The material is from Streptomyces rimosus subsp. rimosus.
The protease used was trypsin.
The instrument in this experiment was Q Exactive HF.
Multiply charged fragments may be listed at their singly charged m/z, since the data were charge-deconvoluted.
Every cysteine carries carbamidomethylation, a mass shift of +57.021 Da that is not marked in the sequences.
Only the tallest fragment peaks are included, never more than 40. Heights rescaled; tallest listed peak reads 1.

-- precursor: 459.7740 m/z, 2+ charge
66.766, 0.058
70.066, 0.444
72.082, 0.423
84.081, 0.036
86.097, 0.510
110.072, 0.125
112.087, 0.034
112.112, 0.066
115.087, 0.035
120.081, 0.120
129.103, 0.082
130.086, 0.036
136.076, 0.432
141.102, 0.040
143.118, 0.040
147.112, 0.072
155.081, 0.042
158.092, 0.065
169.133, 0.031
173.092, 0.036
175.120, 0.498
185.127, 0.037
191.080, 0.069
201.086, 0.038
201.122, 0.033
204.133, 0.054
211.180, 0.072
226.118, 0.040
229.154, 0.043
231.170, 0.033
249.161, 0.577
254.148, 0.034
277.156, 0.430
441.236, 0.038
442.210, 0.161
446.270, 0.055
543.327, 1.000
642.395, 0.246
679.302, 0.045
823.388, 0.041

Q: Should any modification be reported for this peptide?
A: No, there is none to report.

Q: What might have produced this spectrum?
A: YLVPSLAR
Posterior probability: 0.95

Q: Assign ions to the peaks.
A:
P immonium 70.066
V immonium 72.082
L/I immonium 86.097
R-NH3 immonium 112.087
Y immonium 136.076
y1-NH3 158.092
y1 175.120
LA internal 185.127
SL internal 201.122
a2 249.161
b2 277.156
y4 446.270
y5 543.327
y6 642.395

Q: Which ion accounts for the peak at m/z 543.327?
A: The identity of the m/z 543.327 peak is y5: the last 5 residues (PSLAR), charge 1+.